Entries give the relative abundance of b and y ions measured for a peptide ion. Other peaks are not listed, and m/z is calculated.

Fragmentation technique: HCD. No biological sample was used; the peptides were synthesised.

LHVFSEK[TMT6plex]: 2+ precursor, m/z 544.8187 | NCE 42
251.1503 100 b2
350.2187 26 b3
376.2757 27 y1
488.2767 2 y6²⁺
505.3183 11 y2
592.3503 24 y3
739.4188 48 y4
838.4872 25 y5

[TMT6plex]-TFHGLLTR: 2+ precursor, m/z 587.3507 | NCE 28
175.1190 99 y1
276.1666 9 y2
331.2179 32 b1
336.6870 100 b4²⁺
348.7112 4 y6²⁺
389.2507 5 y3
393.2290 46 b5²⁺
449.7710 18 b6²⁺
478.2863 39 b2
500.2949 4 b7²⁺
559.3562 34 y5
615.3452 20 b3
672.3667 40 b4
696.4152 30 y6
785.4507 31 b5
843.4835 36 y7
898.5348 13 b6
999.5825 21 b7

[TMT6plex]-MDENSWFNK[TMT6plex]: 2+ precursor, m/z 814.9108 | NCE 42
361.2107 35 b1
376.2757 47 y1
476.2376 100 b2
490.3187 39 y2
577.2956 18 y7²⁺
605.2802 33 b3
637.3871 35 y3
719.3232 39 b4
806.3552 38 b5
823.4664 9 y4
910.4984 7 y5
992.4345 12 b6
1024.5414 3 y6
1139.5029 5 b7
1153.5840 2 y7
1253.5459 2 b8
1268.6108 2 y8

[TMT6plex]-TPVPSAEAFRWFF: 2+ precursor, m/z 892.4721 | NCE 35
166.0863 1 y1
313.1547 4 y2
331.2179 100 b1
428.2707 3 b2
527.3391 44 b3
629.3062 9 y10²⁺
643.3588 17 b10²⁺
655.3351 2 y4
711.4238 5 b5
736.3984 4 b11²⁺
782.4610 4 b6
809.9326 8 b12²⁺
873.4406 19 y6
911.5035 9 b7
982.5406 8 b8
1002.4832 4 y7
1073.5204 7 y8
1129.6091 4 b9
1160.5524 7 y9
1257.6051 57 y10
1356.6736 3 y11
1453.7263 60 y12